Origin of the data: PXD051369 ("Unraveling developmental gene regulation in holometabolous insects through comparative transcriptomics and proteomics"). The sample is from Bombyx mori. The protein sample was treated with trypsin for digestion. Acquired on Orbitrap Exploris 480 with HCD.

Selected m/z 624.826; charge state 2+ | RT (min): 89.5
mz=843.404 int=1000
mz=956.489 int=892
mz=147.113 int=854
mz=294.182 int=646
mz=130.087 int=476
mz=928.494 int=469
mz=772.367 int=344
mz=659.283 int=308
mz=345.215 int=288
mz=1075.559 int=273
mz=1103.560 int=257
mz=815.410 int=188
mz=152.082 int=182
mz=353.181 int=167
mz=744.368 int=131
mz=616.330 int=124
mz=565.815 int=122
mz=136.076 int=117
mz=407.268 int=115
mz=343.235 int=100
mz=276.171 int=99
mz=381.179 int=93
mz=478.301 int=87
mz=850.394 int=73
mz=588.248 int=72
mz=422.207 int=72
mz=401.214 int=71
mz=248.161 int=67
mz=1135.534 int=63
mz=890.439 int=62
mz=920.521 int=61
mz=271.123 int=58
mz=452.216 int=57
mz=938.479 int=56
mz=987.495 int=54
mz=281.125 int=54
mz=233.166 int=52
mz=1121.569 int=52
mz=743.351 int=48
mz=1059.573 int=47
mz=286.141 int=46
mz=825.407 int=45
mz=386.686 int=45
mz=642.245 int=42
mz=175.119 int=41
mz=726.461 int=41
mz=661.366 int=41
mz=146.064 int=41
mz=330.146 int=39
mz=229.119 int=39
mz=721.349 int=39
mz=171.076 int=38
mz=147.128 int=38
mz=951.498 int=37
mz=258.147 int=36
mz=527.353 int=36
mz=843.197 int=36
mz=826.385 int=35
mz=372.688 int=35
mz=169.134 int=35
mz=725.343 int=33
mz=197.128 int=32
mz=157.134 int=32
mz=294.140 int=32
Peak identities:
130.09 → y1-NH3
136.08 → Imm-Y
147.11 → y1
152.08 → a1
281.13 → b2
343.24 → y3
725.34 → b5-H2O
743.35 → b5
951.50 → y7-NH3
Best match: [Acetyl]-HTWYLYPVK
ID confidence: more likely than not
Observed mass: 1247.637 Da